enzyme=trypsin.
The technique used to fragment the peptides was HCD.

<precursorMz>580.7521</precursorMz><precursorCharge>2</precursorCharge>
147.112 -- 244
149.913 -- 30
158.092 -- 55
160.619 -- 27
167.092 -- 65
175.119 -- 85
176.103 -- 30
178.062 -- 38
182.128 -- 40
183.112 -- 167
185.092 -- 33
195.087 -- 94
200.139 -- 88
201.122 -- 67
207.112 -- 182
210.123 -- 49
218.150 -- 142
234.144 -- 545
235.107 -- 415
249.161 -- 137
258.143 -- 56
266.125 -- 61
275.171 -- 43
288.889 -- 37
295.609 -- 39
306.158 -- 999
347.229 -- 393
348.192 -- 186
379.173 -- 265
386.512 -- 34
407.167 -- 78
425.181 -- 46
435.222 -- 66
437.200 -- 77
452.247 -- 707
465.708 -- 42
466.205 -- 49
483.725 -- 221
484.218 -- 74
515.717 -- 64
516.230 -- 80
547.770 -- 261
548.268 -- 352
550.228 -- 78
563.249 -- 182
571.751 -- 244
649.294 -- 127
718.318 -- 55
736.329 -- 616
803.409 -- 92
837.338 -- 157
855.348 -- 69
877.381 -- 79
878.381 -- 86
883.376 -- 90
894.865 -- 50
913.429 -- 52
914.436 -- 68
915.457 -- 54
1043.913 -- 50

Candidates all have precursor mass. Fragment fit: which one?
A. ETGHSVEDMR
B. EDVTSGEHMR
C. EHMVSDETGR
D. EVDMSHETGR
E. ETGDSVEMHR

The peptide is ETGHSVEDMR (A).

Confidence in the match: 0.99
Annotation: 175.12 y1, 306.16 y2, 550.23 y4, 649.29 y5, 736.33 y6, 437.20 y7^2, 465.71 y8^2, 516.23 y9^2, 425.18 b4, 855.35 b8, 158.09 y1-NH3, 718.32 y6-H2O, 407.17 b4-H2O, 837.34 b8-H2O, 571.75 precursor-H2O^2, 466.21 y8^2 M+1